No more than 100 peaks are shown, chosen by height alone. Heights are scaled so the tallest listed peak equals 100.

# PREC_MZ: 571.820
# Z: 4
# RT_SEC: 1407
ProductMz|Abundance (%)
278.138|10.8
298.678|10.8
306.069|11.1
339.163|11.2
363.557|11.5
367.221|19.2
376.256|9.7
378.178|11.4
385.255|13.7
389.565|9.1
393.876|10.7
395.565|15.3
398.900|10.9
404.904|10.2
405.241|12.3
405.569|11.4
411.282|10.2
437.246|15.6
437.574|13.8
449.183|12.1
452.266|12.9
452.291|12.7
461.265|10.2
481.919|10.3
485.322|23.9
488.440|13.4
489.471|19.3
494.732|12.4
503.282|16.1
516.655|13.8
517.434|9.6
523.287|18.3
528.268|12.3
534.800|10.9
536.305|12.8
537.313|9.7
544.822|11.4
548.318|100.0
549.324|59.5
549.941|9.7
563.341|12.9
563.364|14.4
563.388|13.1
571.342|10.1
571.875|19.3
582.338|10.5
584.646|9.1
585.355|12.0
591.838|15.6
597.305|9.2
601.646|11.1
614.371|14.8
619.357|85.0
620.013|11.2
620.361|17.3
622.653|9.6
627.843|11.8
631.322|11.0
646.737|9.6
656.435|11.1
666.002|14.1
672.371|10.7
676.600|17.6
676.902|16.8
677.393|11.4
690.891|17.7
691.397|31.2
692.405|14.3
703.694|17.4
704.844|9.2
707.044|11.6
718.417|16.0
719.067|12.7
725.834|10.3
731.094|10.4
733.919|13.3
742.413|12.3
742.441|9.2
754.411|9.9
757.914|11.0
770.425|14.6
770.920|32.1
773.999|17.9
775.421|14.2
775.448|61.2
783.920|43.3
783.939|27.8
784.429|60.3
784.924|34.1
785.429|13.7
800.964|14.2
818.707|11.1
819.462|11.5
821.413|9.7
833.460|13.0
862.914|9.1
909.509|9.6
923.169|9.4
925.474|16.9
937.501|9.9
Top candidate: RSLKEFPRTPPAEGVAPRLY (0.90)
Mods: none | Theoretical neutral mass: 2283.2488 Da | Explained intensity: 37% | Bond coverage: 9 of 19 | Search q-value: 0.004 | Organism: Mus musculus | Order taken from the database: R1-K4, F6-P10, P17-Y20
Fragment assignments:
* 298.68 = b5-H2O++
* 404.90 = b10+++
* 405.24 = b10+++ isotope
* 437.25 = b11+++
* 485.32 = b4
* 548.32 = y4
* 549.32 = y4 isotope
* 614.37 = b5
* 619.36 = y5
* 620.36 = y5 isotope
* 690.89 = b12++
* 718.42 = y6
* 775.42 = b14-NH3++
* 775.45 = y7
* 783.92 = b14++
* 784.43 = b14++ isotope
* 784.92 = b14++ 2nd isotope
* 785.43 = b14++ 3rd isotope
* 833.46 = b15++

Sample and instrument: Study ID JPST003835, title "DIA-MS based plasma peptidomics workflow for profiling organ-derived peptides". Sample from Mus musculus. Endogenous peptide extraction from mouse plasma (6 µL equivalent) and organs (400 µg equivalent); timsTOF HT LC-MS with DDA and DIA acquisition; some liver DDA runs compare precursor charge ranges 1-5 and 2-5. Conditions of this sample: material: cerebellum; extract: endogenous peptide extract. The peptides were analyzed without enzymatic digestion. Data were collected on timsTOF HT.